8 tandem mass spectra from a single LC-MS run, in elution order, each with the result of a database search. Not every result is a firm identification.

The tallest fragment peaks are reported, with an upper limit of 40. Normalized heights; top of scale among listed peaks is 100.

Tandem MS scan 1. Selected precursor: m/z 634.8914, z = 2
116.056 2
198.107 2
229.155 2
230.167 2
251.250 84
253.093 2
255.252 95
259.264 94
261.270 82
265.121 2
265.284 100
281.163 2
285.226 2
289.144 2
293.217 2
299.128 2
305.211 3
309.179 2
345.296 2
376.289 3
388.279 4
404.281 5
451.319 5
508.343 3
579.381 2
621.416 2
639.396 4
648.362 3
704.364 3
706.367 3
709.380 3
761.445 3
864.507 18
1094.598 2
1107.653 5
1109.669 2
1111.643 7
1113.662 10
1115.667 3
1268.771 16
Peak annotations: y1 451.319 | y2 508.343 | b4 648.362 | b5 761.445 | p 1268.771 | whole tag 305.211
Candidate sequences:
- (tmtpro)-SGQALGK(tmtpro) (90%)
Precursor error: -4.9 ppm
Cleavages seen: 3 of 6

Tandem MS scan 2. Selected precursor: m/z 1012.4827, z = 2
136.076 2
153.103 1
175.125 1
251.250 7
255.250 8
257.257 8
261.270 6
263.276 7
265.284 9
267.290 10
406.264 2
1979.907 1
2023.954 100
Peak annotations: b1 406.264 | p 2023.954 | Imm-Y 136.076
Candidate sequences:
- (tmtpro)-TPMYGSQTPMYGSGSR (60%)

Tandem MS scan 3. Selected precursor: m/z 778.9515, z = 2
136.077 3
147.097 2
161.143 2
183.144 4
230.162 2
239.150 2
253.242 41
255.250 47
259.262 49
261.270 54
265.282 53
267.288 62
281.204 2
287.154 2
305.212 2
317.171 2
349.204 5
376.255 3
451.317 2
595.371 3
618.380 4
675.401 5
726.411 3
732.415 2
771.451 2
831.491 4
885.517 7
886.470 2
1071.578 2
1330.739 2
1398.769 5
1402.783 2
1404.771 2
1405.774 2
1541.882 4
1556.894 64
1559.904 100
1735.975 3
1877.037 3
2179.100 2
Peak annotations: y1 451.317 | y3 595.371 | y4 726.411 | b1 376.255 | b3 618.380 | b4 732.415 | b5 831.491 | p 1556.894 | whole tag 305.212
Candidate sequences:
- (tmtpro)-ALENVMSGK(tmtpro) (90%)
Precursor error: -0.3 ppm
Cleavages seen: 6 of 8
Protein's organism: Cricetulus griseus

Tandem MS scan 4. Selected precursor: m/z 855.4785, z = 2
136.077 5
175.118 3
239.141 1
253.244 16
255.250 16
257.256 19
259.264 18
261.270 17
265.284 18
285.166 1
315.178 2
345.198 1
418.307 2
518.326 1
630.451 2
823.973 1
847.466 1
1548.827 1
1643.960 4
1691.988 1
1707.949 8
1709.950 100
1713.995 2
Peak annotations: y1 175.118 | b3 630.451 | p 1709.950 | Imm-Y 136.077
Candidate sequences:
- (tmtpro)-LVLYQEAAATNGR (60%)

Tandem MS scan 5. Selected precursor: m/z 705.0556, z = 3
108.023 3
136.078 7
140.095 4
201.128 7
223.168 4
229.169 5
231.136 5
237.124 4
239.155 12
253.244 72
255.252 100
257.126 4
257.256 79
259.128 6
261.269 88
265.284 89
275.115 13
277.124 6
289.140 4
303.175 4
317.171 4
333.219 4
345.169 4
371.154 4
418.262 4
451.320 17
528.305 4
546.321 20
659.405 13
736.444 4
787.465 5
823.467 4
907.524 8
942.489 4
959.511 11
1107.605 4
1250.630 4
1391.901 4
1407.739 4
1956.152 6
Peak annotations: y1 451.320 | b3 546.321 | b4 659.405 | b5 787.465 | b7 959.511 | b3-H2O 528.305 | b7-NH3 942.489
Candidate sequences:
- (tmtpro)-GPSLQGDLAM(ox)SGDIK(tmtpro) (90%)
Precursor error: +3.2 ppm
Cleavages seen: 5 of 14

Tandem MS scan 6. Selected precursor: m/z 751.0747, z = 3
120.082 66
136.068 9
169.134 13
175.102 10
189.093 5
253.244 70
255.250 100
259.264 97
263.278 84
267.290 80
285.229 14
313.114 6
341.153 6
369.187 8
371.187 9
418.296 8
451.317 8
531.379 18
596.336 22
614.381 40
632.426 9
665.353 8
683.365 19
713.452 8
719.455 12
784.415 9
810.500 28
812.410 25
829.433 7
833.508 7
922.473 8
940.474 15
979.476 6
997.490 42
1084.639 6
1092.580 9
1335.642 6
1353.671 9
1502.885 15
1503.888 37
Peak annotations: y1 451.317 | y2 614.381 | y3 713.452 | y4 810.500 | b1 418.296 | b2 531.379 | b3 632.426 | b4 719.455 | b5 833.508 | b8 1092.580 | Imm-F 120.082
Candidate sequences:
- (tmtpro)-LITSNGSDFSDPVYK(tmtpro) (99%)
Precursor error: -0.3 ppm
Cleavages seen: 10 of 14
Protein's organism: Cricetulus griseus

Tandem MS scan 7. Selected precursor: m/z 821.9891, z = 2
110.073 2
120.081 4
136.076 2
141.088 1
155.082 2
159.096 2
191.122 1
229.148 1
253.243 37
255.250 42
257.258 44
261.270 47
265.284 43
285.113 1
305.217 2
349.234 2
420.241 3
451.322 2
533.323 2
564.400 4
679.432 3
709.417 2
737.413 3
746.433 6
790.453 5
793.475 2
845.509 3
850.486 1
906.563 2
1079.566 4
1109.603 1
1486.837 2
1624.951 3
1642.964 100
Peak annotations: y1 451.322 | y2 564.400 | y3 679.432 | y4 793.475 | y5 906.563 | b1 420.241 | b2 533.323 | b4 737.413 | b5 850.486 | b7 1079.566 | a4 709.417 | p 1642.964 | Imm-F 120.081
Candidate sequences:
- (tmtpro)-DIGFLNDLK(tmtpro) (90%)
Precursor error: +3.0 ppm
Cleavages seen: 7 of 8

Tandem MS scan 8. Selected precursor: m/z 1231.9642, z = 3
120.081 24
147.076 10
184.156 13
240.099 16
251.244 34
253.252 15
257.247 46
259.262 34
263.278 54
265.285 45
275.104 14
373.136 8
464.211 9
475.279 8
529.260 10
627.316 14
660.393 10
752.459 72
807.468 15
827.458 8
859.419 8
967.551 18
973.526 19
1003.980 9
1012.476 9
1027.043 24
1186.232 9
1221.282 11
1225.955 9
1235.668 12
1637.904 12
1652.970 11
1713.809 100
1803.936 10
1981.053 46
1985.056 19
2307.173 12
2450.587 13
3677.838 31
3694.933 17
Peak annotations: y4 752.459 | y6 967.551 | y12^2 827.458 | y15 1981.053 | b3 660.393 | b4 807.468 | b12 1713.809 | y6-H2O^2 475.279 | p-H2O^3 1225.955 | int(TFNT) 464.211 | Imm-F 120.081
Candidate sequences:
- (tmtpro)-QNLFMGEEQFNAPTEPELVTFNTPFGK(tmtpro) (60%)

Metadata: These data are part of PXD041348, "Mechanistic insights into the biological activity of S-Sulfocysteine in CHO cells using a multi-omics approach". This one is from Cricetulus griseus. Conditions of this sample: run type: fraction series; strain: CHO-K1 GS; material: cells; extract: tryptic peptides, high pH reversed-phase fraction; fraction: fraction 3. Enzymatic digestion was performed using trypsin. The experiment used timsTOF Pro as its mass spectrometer.